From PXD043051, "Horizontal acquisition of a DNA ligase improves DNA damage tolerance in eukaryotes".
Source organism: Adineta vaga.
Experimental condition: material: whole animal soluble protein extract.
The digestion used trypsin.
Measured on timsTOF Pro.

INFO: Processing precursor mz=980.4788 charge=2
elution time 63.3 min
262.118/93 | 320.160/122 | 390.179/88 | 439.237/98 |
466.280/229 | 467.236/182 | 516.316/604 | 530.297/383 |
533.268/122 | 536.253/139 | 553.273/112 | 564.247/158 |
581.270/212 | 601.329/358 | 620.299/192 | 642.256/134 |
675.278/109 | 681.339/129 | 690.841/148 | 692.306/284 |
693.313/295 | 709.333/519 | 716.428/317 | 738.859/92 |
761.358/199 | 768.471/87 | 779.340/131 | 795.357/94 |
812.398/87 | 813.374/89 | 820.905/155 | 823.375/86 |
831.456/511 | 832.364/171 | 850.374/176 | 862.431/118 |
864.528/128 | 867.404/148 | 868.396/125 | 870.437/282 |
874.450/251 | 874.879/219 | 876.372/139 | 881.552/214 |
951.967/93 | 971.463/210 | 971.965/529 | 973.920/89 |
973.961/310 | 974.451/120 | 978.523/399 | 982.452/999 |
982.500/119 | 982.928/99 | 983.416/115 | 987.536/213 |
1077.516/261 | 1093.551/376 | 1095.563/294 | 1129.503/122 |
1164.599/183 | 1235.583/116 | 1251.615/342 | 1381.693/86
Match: GYVFNQSADFDTVQQIK
Reliability: 99%
PTMs: none | Theoretical neutral mass: 1958.9374 Da | Error: +2.9 ppm | Cleavages seen: 12 of 16 | Precursor neutral mass: 1958.943 Da
Labelled peaks: internal FN = 262.118, b3 = 320.160, internal FNQ = 390.179, a4 = 439.237, b4 = 467.236, y4 = 516.316, b5-17 = 564.247, b5 = 581.270, y12-18^2+ = 681.339, b6-17 = 692.306, b6 = 709.333, y6 = 716.428, y13-17^2+ = 738.859, b7-17 = 779.340, y14-17^2+ = 812.398, y14^2+ = 820.905, y7 = 831.456, b8-17 = 850.374, b8 = 867.404, y15^2+ = 870.437, y16^2+ = 951.967, prec-18^2+ = 971.463, prec-17^2+ = 971.965, y8 = 978.523, y9 = 1093.551, b10 = 1129.503, y10 = 1164.599, y11 = 1251.615